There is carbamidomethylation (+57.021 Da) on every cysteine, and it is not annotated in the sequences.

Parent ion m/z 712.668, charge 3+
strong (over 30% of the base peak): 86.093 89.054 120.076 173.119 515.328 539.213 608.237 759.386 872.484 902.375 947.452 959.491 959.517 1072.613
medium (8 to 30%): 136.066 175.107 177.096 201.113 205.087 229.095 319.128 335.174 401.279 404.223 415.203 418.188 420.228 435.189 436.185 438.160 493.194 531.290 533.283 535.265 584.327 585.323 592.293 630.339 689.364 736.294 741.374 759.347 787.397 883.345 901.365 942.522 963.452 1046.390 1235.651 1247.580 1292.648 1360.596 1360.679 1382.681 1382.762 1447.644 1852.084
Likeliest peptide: [-17.0265]-QGDPGTSQFYLSLEDNLLR, 0.90
Modified residues: cyclisation to pyroglutamate on the N-terminus; Molecular formula: C94H142N24O33; Matched intensity: 36%; Bonds covered: 8 of 18; Protein match: Protein translocase subunit SecA (secA, O25475); Position in protein: 538-556; Species: Helicobacter pylori
Peak annotations: 515.328: y4 | 759.386: y6 | 872.484: y7 | 959.517: y8 | 1072.613: y9 | 1235.651: y10 | 438.160: b5 | 539.213: b6 | 901.365: b9 | 608.237: b7-H2O | 736.294: b8-H2O | 883.345: b9-H2O | 1360.596: b13-NH3

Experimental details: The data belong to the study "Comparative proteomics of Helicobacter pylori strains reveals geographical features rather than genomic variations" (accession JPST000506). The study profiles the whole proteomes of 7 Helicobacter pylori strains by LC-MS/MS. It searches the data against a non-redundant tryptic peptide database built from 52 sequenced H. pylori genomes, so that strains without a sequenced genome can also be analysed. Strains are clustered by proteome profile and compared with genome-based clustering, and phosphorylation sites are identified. Conditions of this sample: organism: Helicobacter pylori. Digest: trypsin.